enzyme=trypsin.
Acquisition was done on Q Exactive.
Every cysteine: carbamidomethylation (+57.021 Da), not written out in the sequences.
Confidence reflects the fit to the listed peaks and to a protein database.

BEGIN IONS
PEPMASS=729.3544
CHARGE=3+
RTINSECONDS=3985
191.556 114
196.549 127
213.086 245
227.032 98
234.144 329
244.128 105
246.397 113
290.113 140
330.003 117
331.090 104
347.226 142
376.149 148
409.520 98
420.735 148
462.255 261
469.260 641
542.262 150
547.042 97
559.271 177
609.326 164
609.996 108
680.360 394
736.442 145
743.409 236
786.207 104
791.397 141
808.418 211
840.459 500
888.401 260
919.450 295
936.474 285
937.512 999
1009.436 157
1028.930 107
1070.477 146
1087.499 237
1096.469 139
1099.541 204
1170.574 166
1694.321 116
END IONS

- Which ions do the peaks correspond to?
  {"234.144": "y2", "244.128": "b2", "347.226": "y3", "462.255": "y4", "559.271": "b5", "609.326": "y5", "680.360": "y6", "791.397": "y7-17", "808.418": "y7", "888.401": "b8", "919.450": "y8-17", "936.474": "y8", "1070.477": "b10-17", "1087.499": "b10", "1099.541": "y9", "1170.574": "y10"}

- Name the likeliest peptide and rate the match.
  KDTVDNSQQAYQQAFDISK
Confidence in the match: 0.90

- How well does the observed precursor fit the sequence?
  Expected m/z 729.3502; deviation +5.8 ppm.